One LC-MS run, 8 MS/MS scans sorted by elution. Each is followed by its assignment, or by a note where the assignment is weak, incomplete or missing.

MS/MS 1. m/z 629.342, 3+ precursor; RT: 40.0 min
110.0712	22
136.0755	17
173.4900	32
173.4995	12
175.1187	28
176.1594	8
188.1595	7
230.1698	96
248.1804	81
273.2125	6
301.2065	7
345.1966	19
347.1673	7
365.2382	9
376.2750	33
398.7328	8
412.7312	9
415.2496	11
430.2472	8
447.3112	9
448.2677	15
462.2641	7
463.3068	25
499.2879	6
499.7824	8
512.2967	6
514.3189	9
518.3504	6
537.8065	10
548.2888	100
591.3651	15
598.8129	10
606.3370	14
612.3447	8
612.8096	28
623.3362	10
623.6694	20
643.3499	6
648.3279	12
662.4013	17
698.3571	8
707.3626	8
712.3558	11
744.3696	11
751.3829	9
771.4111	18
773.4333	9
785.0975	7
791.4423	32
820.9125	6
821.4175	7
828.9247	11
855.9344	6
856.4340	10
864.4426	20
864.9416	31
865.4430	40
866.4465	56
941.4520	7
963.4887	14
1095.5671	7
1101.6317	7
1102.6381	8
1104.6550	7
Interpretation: no peptide assigned

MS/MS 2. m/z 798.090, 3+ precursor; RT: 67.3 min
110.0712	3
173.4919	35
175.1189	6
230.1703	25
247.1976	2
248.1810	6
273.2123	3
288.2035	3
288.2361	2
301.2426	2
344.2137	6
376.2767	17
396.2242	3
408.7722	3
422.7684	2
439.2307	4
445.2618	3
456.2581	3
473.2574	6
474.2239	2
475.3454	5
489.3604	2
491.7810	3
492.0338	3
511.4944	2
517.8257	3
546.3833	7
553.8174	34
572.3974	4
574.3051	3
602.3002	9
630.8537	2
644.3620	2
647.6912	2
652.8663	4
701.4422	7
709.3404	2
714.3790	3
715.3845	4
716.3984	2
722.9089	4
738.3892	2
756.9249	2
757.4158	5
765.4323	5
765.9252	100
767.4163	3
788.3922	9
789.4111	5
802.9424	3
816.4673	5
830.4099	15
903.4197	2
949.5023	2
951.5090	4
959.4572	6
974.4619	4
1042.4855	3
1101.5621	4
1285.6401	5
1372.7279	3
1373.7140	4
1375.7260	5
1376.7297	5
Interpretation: (tmt)-QK(tmt)EFDPTIADASSSPPSR picked at isotope +1, probability 0.90
Modified residues: a TMT 6/10/11-plex tag on the N-terminus and a TMT 6/10/11-plex tag on K2; Bond coverage: 8 of 17
Interpreted peaks:
553.82  b(5)(2+)
230.17  cleaved tag
788.39  y(8)
175.12  y(1)
1285.64  y(13)
652.87  b(7)(2+)
974.46  y(10)
439.23  y(4)-NH3
456.26  y(4)
903.42  y(9)
422.77  b(3)(2+)

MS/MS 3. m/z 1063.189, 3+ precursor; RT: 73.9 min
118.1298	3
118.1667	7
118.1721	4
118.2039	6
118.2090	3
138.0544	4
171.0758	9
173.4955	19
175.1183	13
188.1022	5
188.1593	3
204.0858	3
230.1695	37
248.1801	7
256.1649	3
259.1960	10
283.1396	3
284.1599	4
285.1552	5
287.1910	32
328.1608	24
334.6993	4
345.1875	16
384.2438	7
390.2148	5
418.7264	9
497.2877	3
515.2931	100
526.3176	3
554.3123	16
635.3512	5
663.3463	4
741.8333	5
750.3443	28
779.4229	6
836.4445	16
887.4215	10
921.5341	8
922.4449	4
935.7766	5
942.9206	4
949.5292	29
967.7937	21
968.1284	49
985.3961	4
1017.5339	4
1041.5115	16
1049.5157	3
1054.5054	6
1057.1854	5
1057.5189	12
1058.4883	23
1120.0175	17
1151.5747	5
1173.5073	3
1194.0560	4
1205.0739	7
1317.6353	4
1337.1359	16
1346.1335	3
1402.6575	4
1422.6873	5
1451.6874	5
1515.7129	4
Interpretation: (tmt)-GPP(ox)GPQGLP(ox)GLAGAAGEP(ox)GRDGNP(ox)GSDGLP(ox)GR, probability 0.40
Interpreted peaks:
515.29  y(5)
968.13  y(31)(3+) 13C
230.17  cleaved tag
287.19  b(1)
949.53  b(8)
750.34  y(15)(2+)
328.16  y(3)-NH3
1058.49  y(11)
967.79  y(31)(3+)
1120.02  y(24)(2+)
836.44  b(7)
345.19  y(3)
1337.14  b(27)(2+)
554.31  b(4)
175.12  y(1)
1057.52  parent-NH3(3+)
887.42  y(9)
259.20  a(1)
171.08  int P(ox)G
921.53  a(8)
384.24  b(2)
1205.07  y(26)(2+)
779.42  b(6)
741.83  y(15)-NH3(2+)
1057.19  parent-H2O(3+)
1402.66  y(30)(2+)
284.16  int GLP(ox)
1317.64  y(28)(2+)
942.92  y(20)(2+)
283.14  int GPQ
1346.13  y(29)(2+)
497.29  b(3)
1173.51  y(12)
526.32  a(4)

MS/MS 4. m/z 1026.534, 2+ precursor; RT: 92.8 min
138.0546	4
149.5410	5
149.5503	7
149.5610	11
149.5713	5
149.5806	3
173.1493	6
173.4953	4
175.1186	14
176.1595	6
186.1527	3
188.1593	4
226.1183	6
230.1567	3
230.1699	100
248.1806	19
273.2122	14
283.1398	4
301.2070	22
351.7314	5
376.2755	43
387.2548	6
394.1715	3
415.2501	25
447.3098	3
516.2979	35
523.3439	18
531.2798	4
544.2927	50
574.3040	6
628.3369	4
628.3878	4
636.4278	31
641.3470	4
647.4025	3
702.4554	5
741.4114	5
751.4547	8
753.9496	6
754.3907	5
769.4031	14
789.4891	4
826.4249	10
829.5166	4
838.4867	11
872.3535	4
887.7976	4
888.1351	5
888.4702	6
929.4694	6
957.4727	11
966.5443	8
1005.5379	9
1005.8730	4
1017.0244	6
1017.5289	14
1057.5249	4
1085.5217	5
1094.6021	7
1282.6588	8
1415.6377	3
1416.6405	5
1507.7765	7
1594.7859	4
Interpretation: (tmt)-ANEPQGMQQSDLFK(tmt) picked at isotope +1, probability 0.99
Modified residues: a TMT 6/10/11-plex tag on the N-terminus and a TMT 6/10/11-plex tag on K14; Bond coverage: 13 of 13
Interpreted peaks:
230.17  cleaved tag
544.29  b(3)
376.28  y(1)
516.30  a(3)
636.43  y(3)
415.25  b(2)
301.21  b(1)
523.34  y(2)
273.21  a(1)
769.40  b(5)
1017.53  parent-NH3(2+)
957.47  b(7)
838.49  y(5)
826.42  b(6)
966.54  y(6)
751.45  y(4)
1282.66  y(9)
1507.78  y(11)
1094.60  y(7)
929.47  a(7)
387.25  a(2)
1017.02  parent-H2O(2+)
226.12  int PQ
754.39  y(11)(2+)
1416.64  b(11) 13C
1085.52  b(8)
741.41  a(5)
641.35  b(4)
1057.52  a(8)
283.14  int PQG
1415.64  b(11)

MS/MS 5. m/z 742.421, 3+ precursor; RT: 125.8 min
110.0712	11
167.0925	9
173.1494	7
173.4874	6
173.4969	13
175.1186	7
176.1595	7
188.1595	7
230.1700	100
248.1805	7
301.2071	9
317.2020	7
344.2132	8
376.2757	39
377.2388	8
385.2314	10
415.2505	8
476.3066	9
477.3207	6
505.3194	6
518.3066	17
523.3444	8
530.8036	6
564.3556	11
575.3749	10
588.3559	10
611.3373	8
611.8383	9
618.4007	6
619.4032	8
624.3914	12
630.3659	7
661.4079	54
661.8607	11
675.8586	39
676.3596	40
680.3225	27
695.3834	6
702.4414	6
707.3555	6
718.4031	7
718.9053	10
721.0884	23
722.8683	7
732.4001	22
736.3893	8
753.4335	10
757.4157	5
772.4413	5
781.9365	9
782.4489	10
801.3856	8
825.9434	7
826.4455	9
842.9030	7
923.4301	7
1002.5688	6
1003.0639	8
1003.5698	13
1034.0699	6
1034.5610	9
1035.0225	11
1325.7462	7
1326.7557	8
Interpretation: (tmt)-WFK(tmt)DGEEIVPSTK(tmt) picked at isotope +2, probability 0.90
Modified residues: a TMT 6/10/11-plex tag on the N-terminus, a TMT 6/10/11-plex tag on K3 and a TMT 6/10/11-plex tag on K13; Bond coverage: 8 of 12
Interpreted peaks:
230.17  cleaved tag
661.41  y(4)
676.36  b(7)(2+) 13C
376.28  y(1)
675.86  b(7)(2+)
732.40  b(8)(2+)
518.31  b(4)(2+)
564.36  y(3)
611.84  b(6)(2+) 13C
781.94  b(9)(2+)
611.34  b(6)(2+)
477.32  y(2)

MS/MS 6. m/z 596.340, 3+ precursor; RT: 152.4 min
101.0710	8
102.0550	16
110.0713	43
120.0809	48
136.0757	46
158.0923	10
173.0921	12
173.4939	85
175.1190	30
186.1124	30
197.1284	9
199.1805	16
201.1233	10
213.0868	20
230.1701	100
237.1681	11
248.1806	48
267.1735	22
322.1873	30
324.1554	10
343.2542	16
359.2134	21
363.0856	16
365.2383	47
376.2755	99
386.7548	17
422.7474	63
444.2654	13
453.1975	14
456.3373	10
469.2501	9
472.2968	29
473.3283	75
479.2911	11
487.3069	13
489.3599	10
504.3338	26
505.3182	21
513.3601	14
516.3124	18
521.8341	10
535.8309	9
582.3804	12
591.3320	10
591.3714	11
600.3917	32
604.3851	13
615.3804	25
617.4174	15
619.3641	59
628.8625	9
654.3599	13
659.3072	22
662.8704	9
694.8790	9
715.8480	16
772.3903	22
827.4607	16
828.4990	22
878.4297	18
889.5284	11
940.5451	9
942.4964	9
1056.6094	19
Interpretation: (tmt)-ELFPPEELEPK(tmt) picked at isotope +1, probability 0.99
Modified residues: a TMT 6/10/11-plex tag on the N-terminus and a TMT 6/10/11-plex tag on K11; Bond coverage: 5 of 10
Interpreted peaks:
230.17  cleaved tag
376.28  y(1)
473.33  y(2)
619.36  b(3)
120.08  immonium F
472.30  b(2)
359.21  b(1)
102.06  immonium E
453.20  int PPEE
591.37  a(3)
237.17  y(2)(2+)
324.16  int PPE

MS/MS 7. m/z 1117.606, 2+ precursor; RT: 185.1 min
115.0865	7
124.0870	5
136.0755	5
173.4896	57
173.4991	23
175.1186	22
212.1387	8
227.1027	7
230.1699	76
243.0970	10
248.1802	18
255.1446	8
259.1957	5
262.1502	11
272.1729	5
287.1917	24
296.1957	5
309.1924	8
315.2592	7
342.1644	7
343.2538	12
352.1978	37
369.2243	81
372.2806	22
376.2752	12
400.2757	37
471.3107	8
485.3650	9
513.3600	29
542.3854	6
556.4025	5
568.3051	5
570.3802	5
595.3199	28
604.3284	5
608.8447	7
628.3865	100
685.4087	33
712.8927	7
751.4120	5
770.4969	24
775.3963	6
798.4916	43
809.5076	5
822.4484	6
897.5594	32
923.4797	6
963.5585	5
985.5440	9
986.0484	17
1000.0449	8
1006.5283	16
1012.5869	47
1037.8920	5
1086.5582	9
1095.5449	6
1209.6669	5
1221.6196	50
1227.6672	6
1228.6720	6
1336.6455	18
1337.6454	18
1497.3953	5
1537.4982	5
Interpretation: (tmt)-GLLDGLVN(deam)GASPSAGVPEPPR picked at isotope +1, probability 0.90
Modified residues: a TMT 6/10/11-plex tag on the N-terminus and deamidation on N8; Bond coverage: 15 of 20
Interpreted peaks:
628.39  b(4)
369.22  y(3)
230.17  cleaved tag
1221.62  y(13)
1012.59  b(8)
798.49  b(6)
352.20  y(3)-NH3
400.28  b(2)
685.41  b(5)
897.56  b(7)
513.36  b(3)
595.32  y(5)
770.50  a(6)
287.19  b(1)
175.12  y(1)
372.28  a(2)
1337.65  y(14) 13C
1336.65  y(14)
1006.53  y(10)
485.37  a(3)
255.14  y(2)-NH3
227.10  int PE
822.45  y(8)
1228.67  b(11) 13C
1227.67  b(11)
1209.67  b(11)-H2O
259.20  a(1)
272.17  y(2)
751.41  y(7)

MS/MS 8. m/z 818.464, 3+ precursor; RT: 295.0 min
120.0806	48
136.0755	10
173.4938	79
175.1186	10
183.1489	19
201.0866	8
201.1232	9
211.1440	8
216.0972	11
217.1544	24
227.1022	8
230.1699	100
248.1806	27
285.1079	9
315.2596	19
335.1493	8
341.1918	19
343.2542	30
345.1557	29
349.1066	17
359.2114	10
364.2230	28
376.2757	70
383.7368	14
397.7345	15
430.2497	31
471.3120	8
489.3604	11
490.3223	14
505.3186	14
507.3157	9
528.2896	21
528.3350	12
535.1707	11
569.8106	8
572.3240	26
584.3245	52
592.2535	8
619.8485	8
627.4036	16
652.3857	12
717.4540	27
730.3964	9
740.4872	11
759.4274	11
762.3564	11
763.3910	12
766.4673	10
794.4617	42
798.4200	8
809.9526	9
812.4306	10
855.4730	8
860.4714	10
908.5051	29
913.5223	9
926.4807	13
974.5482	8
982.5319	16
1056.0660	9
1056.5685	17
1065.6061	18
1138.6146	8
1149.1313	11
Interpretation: (tmt)-IFPGDTILETGEVIPLMK(tmt) with a sodium ion in place of a proton (+21.982 Da); the site is not settled, probability 0.40
Interpreted peaks:
230.17  cleaved tag
376.28  y(1)
120.08  immonium F
343.25  b(1)
717.45  y(4)
315.26  a(1)
1056.57  y(17)(2+) 13C
982.53  y(16)(2+)
490.32  b(2)
759.43  b(5)
860.47  b(6)
1056.07  y(17)(2+)
507.32  y(2)
619.85  y(9)(2+)

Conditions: Taxonomy: Sus scrofa domesticus. Experimental condition: strain: Large White; material: myocardial tissue. The enzyme used for digestion was trypsin. The fragmentation method was HCD, and the measurements were made on Orbitrap Fusion.